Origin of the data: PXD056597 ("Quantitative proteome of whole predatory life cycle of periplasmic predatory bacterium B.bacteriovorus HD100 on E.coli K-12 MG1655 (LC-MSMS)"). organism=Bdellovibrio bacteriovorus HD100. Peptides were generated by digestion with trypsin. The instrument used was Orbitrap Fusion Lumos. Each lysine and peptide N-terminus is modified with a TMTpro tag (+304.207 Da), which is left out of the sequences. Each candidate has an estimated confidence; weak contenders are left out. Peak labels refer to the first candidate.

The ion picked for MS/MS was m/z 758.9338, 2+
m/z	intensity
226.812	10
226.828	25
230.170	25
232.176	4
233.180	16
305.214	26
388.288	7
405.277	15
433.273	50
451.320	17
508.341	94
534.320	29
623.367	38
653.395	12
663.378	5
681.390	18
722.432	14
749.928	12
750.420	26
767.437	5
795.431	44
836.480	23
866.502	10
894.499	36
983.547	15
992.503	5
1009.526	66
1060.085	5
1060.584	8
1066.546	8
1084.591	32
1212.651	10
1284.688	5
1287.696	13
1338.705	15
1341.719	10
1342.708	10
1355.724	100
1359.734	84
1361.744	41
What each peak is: y1 +K = 451.320, y2 +G = 508.341, y8 = 1084.591, b2 +AG = 433.273, b8 = 1009.526, b9 +G = 1066.546, a2 = 405.277, prec-H2O++ = 749.928, prec-NH3++ = 750.420, cleaved tag = 305.214
Possible sequences:
#1 AGDIGFGSGK	25%
#2 QYERQGK	25%